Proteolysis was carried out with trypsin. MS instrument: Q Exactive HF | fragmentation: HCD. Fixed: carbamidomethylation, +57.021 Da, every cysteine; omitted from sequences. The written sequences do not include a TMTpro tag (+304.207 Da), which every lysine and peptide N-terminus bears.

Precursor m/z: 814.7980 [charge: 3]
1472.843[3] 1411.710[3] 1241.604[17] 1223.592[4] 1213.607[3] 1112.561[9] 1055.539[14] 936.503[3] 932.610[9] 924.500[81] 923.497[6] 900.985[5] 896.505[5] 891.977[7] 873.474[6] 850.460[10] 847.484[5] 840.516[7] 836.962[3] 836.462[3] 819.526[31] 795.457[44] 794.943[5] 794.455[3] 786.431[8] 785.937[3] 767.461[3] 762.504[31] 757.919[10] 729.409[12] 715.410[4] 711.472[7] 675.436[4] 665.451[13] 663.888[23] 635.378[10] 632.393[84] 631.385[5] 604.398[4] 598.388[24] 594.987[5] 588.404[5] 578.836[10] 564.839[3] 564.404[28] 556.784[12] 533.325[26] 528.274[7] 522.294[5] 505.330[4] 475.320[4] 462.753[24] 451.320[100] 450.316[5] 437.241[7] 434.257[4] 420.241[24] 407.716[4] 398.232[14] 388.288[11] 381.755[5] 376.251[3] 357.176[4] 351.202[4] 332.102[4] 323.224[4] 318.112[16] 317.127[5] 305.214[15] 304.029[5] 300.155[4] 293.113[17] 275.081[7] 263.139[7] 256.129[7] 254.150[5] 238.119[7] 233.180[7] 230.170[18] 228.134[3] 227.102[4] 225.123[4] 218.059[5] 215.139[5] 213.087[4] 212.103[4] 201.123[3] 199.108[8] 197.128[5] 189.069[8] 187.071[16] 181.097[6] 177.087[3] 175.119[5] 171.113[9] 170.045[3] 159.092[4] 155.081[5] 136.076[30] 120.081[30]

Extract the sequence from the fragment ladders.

The 3+ precursor at m/z 814.7980 corresponds to a neutral mass of 2441.372 Da.

Series: y; read from: C-terminus; start: water plus a proton (19.018):
y1 451.320: +432.302 = K(+304.21)
y2 564.404: +113.084 = L/I
y3 665.451: +101.047 = T
y4 762.504: +97.053 = P
y5 819.526: +57.022 = G
y6 932.610: +113.084 = L/I
Difference between MH+ and the last y ion: 1509.77 = residues left unassigned

b ladder, starting at 1.007 for a proton, read from the N-terminus:
b1 420.241: +419.234 = D with the terminal +304.21
b2 533.325: +113.084 = L/I
b3 632.393: +99.068 = V
b4 795.457: +163.064 = Y
b5 924.500: +129.043 = E
b6 1055.539: +131.039 = M
b7 1112.561: +57.022 = G
b8 1241.604: +129.043 = E
b10 1411.710: +170.106 = a gap that could be A + V, or G + L/I

Given the precursor mass, the b ion at 1411.710 and the y ion at 932.610 break bonds that are 99.07 apart: V

What the steps support is DLVYEMGE<gap 170.106>VLGPTLK; they leave the rest open. Each L may be isoleucine.

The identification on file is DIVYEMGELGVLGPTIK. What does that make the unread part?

The gap of 170.106 is LG, calculated 170.106.
Total: 2441.374 Da calculated, 2441.372 Da from the precursor.

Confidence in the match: firm
Ions assigned:
  451.320 y(1)
  564.404 y(2)
  665.451 y(3)
  762.504 y(4)
  381.755 y(4)++
  819.526 y(5)
  932.610 y(6)
  420.241 b(1)
  533.325 b(2)
  632.393 b(3)
  795.457 b(4)
  924.500 b(5)
  1055.539 b(6)
  1112.561 b(7)
  1241.604 b(8)
  1411.710 b(10)
  1223.592 b(8)-H2O
  505.330 a(2)
  604.398 a(3)
  767.461 a(4)
  896.505 a(5)
  1213.607 a(8)
  155.081 int GP
  171.113 int LG
  181.097 int PT-H2O
  187.071 int GE
  189.069 int MG
  197.128 int TI-H2O
  199.108 int PT
  215.139 int TI
  238.119 int GPT-H2O
  256.129 int GPT
  263.139 int VY
  293.113 int YE
  300.155 int GEL
  318.112 int EMG
  357.176 int GELG
  136.076 imm(Y)
  305.214 tag ion